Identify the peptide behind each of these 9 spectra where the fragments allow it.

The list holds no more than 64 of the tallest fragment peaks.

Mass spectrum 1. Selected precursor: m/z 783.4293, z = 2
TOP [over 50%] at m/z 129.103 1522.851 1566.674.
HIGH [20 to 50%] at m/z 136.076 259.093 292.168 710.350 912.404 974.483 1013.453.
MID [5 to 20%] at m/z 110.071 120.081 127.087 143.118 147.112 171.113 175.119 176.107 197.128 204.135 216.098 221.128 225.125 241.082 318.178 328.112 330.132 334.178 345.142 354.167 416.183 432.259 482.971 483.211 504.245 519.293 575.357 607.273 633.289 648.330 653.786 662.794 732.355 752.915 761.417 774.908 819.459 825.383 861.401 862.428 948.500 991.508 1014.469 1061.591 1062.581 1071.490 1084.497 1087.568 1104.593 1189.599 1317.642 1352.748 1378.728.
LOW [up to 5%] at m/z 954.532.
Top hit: GIYKLETLEGSK[+43.0058]GK - 40%; GIYKLETIEGSK[+43.0058]GK - 40%
The sequence fits with Ile and with Leu.
Fragment matches (top candidate): y1-H2O at 129.10 | immonium Y at 136.08 | a2 at 143.12 | y1 at 147.11 | b2 at 171.11 | y2 at 204.14 | b3 at 334.18 | y5 at 519.29 | b5 at 575.36 | y6 at 648.33 | y7 at 761.42 | precursor-NH3(2+) at 774.91 | y9-NH3 at 974.48 | y9 at 991.51 | b10-NH3 at 1087.57 | b10 at 1104.59 | y12-NH3 at 1378.73

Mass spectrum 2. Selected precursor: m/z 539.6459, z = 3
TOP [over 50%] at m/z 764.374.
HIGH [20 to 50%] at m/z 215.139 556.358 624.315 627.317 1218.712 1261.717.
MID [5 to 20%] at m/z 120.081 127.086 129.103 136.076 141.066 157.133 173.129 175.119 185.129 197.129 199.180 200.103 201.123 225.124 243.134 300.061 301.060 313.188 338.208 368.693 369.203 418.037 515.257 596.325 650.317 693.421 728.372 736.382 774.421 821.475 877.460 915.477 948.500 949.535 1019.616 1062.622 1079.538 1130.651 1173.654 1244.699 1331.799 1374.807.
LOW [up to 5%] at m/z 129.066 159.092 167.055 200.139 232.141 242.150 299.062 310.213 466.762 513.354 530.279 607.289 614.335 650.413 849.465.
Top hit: ELIAQLQQHPLK[+43.0058]R - 90%
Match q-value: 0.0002
Fragment matches: y1 at 175.12 | a2 at 215.14 | b2-H2O at 225.12 | b2 at 243.13 | internal IAQ at 313.19 | b3-H2O at 338.21 | y7-NH3(2+) at 466.76 | y4 at 556.36 | y5 at 693.42 | y6 at 821.48 | y7 at 949.54 | y8 at 1062.62 | y9-NH3 at 1173.65 | y10-NH3 at 1244.70 | y10 at 1261.72 | y11 at 1374.81

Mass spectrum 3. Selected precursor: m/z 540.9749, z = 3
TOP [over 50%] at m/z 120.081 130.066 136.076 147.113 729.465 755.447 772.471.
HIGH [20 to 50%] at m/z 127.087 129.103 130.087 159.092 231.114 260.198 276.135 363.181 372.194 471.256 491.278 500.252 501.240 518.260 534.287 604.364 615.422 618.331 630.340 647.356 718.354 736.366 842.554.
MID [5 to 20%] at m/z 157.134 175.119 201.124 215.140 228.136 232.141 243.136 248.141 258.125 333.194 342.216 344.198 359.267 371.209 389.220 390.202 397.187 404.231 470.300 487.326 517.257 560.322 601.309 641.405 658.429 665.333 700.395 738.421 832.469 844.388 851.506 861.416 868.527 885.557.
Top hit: QFIEFALNK[+43.0058]QVLK - 60%; QFIEFAINK[+43.0058]QVLK - 30%
The sequence fits with Ile and with Leu.
Fragment matches (top candidate): immonium F at 120.08 | y1-H2O at 129.10 | y1-NH3 at 130.09 | y1 at 147.11 | internal IE-CO at 215.14 | internal LN at 228.14 | internal IE at 243.14 | a2 at 248.14 | b2-H2O at 258.13 | y2 at 260.20 | b2 at 276.14 | y3 at 359.27 | b3-H2O at 371.21 | b3-NH3 at 372.19 | b3 at 389.22 | internal FIE at 390.20 | y4-NH3 at 470.30 | y4 at 487.33 | b4-H2O at 500.25 | b4-NH3 at 501.24 | b4 at 518.26 | y5-NH3 at 641.41 | y5 at 658.43 | b5 at 665.33 | b6-H2O at 718.35 | b6 at 736.37 | y12-NH3(2+) at 738.42 | y6-NH3 at 755.45 | y6 at 772.47 | y7-NH3 at 868.53 | y7 at 885.56

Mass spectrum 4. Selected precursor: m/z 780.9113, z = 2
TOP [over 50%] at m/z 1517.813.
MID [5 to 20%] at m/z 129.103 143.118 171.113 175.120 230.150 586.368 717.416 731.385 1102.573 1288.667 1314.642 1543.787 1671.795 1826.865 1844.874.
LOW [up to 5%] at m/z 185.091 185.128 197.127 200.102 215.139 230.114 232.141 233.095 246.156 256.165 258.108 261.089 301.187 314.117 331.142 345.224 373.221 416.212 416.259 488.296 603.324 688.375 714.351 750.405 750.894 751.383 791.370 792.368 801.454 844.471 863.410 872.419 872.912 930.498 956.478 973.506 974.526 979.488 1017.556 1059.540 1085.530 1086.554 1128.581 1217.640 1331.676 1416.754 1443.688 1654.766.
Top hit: TKADQEK[+43.0058]MGLALGR - 40%
Fragment matches: y1 at 175.12 | b2 at 230.15 | y2 at 232.14 | b3 at 301.19 | y3 at 345.22 | b4 at 416.21 | y4 at 416.26 | y6 at 586.37 | y9 at 1017.56 | y10-NH3 at 1128.58 | y12-NH3 at 1314.64 | y12 at 1331.68

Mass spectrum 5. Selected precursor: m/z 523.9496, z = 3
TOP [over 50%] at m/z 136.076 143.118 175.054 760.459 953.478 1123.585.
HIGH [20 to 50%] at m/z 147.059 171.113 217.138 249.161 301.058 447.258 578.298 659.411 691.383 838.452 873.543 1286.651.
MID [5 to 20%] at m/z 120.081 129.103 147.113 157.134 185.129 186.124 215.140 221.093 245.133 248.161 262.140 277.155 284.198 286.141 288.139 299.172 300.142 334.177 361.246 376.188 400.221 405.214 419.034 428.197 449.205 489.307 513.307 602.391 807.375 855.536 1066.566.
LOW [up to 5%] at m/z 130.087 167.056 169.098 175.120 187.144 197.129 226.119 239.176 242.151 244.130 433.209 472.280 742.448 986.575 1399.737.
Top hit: VALYGIDFLMK[+57.0215]DK - 75%
Fragment matches: immonium F at 120.08 | y1-H2O at 129.10 | y1-NH3 at 130.09 | immonium Y at 136.08 | a2 at 143.12 | y1 at 147.11 | internal AL-CO at 157.13 | b2 at 171.11 | internal AL at 185.13 | internal LM-CO at 217.14 | internal YG at 221.09 | y2-H2O at 244.13 | internal LM at 245.13 | internal LY-CO at 249.16 | y2 at 262.14 | internal LY at 277.16 | b3 at 284.20 | internal GID at 286.14 | internal LYG at 334.18 | internal IDF at 376.19 | internal ALYG at 405.21 | internal GIDF at 433.21 | b4 at 447.26 | internal YGID at 449.21 | y4 at 578.30 | y5 at 691.38 | y6 at 838.45 | y7 at 953.48 | y8 at 1066.57 | b10 at 1123.59 | y10 at 1286.65 | y11 at 1399.74

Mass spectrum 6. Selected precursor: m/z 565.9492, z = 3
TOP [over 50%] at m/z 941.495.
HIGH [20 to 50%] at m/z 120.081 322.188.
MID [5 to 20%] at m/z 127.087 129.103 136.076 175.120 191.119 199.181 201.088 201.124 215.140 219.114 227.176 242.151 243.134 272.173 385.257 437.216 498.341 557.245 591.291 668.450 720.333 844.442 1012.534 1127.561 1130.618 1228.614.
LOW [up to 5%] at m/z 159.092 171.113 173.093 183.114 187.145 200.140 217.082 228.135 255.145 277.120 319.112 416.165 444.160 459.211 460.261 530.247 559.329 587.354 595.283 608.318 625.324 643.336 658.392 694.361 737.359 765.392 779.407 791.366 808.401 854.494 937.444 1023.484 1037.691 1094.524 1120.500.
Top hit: AFIQVAEEAEK[+43.0058]DFR - 90%
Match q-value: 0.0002
Fragment matches: immonium F at 120.08 | y1 at 175.12 | a2 at 191.12 | b2 at 219.11 | y2 at 322.19 | y3 at 437.22 | b4 at 460.26 | b5 at 559.33 | y4-NH3 at 591.29 | y4 at 608.32 | y5-NH3 at 720.33 | y5 at 737.36 | y6-NH3 at 791.37 | y6 at 808.40 | y7 at 937.44 | y9-NH3 at 1120.50

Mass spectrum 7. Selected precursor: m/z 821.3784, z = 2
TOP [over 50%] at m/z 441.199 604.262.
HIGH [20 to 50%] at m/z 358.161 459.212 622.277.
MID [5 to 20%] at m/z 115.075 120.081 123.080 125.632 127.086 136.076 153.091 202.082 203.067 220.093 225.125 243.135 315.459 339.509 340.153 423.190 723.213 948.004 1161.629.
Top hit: [+27.9949]-ITDTYLADLSDSVNS - 40%
Fragment matches: immonium Y at 136.08 | y2-H2O at 202.08 | y2-NH3 at 203.07 | y2 at 220.09 | b2-H2O at 225.13 | b2 at 243.14 | b3-H2O at 340.15 | b3 at 358.16 | b4-H2O at 441.20 | b4 at 459.21 | b5-H2O at 604.26 | b5 at 622.28

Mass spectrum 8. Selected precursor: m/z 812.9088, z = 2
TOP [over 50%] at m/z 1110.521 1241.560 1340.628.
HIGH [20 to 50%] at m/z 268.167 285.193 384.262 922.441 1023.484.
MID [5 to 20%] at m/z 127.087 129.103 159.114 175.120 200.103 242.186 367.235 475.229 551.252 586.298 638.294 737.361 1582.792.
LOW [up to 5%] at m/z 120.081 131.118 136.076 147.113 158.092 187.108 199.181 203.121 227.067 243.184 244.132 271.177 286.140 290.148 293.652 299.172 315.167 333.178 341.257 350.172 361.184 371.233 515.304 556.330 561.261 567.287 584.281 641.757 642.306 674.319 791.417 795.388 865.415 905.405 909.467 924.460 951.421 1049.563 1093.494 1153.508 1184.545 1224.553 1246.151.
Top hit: IK[+43.0058]VMSTGQVYNADR - 85%
Fragment matches: immonium Y at 136.08 | y1-NH3 at 158.09 | y1 at 175.12 | internal K[+43.0058]V-CO at 243.18 | b2-NH3 at 268.17 | internal K[+43.0058]V at 271.18 | b2 at 285.19 | y2 at 290.15 | y3 at 361.18 | b3-NH3 at 367.24 | b3 at 384.26 | y4 at 475.23 | b4 at 515.30 | b10-NH3(2+) at 567.29 | y5 at 638.29 | y6 at 737.36 | y7 at 865.42 | y8 at 922.44 | y9 at 1023.48 | y10-NH3 at 1093.49 | y10 at 1110.52 | y11 at 1241.56 | y12 at 1340.63

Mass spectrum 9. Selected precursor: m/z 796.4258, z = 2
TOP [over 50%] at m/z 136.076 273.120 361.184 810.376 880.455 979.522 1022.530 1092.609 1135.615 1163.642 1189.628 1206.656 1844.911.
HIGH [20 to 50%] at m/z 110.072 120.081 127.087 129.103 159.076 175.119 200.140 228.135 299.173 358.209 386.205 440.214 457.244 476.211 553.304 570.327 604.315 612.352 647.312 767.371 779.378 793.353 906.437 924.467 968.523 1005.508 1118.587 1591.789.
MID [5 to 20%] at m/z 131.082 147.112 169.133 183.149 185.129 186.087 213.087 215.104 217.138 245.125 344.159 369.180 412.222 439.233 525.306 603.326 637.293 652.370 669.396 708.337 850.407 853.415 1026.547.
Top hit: SANIALVLYK[+43.0058]DGER - 85%
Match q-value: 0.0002
Fragment matches: a2 at 131.08 | immonium Y at 136.08 | b2 at 159.08 | y1 at 175.12 | internal IA at 185.13 | internal AN at 186.09 | internal NI-CO at 200.14 | internal NI at 228.14 | a3 at 245.13 | b3 at 273.12 | internal ANI at 299.17 | y3-NH3 at 344.16 | a4 at 358.21 | y3 at 361.18 | b4-NH3 at 369.18 | b4 at 386.21 | b5-H2O at 439.23 | b5-NH3 at 440.21 | b5 at 457.24 | y4 at 476.21 | b6-NH3 at 553.30 | b6 at 570.33 | y5 at 647.31 | b7-NH3 at 652.37 | b7 at 669.40 | y6-NH3 at 793.35 | y6 at 810.38 | y7-NH3 at 906.44 | y8-NH3 at 1005.51 | y8 at 1022.53 | y9-NH3 at 1118.59 | y9 at 1135.62 | y10-NH3 at 1189.63 | y10 at 1206.66

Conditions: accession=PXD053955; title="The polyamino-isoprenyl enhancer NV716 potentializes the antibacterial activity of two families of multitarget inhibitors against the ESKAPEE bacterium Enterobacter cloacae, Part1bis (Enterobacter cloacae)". Sample origin: Enterobacter cloacae. The digestion used trypsin. Acquisition was done on Q Exactive Plus. Charge deconvolution was applied to those fragments whose charge was readable.